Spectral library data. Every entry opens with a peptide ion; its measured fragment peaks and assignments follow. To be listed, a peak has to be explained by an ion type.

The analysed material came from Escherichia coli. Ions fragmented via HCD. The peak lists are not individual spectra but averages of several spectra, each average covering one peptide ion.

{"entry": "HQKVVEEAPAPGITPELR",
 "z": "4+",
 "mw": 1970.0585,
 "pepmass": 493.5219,
 "peak_list": [[175.119,883,"y1"],[226.118,164,"internal APG"],[240.134,140,"internal APA"],[249.098,417,"b2-NH3"],[257.653,267,"y4^2+"],[266.125,325,"b2"],[268.165,157,"internal PGI"],[271.176,90,"y2-NH3"],[288.203,622,"y2"],[323.171,142,"internal PAPG"],[339.201,100,"internal APGI"],[417.245,178,"y3"],[461.241,128,"b8^2+"],[509.768,157,"b9^2+"],[514.299,1000,"y4"],[545.288,197,"b10^2+"],[615.346,371,"y5"],[785.448,224,"y7"],[921.479,179,"b8"]]}
Confidence in the match: 99%

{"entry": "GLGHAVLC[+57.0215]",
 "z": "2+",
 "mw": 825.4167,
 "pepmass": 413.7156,
 "peak_list": [[133.043,390,"immonium C(cam)"],[143.118,154,"a2"],[179.049,1000,"y1"],[228.135,53,"b3"],[266.125,167,"internal GHA"],[292.133,103,"y2"],[337.198,107,"a4"],[365.194,147,"b4"],[408.236,111,"a5"],[436.229,261,"b5"],[507.305,153,"a6"],[517.290,44,"b6-H2O"],[535.299,289,"b6"],[648.382,49,"b7"]]}
Confidence in the match: 99%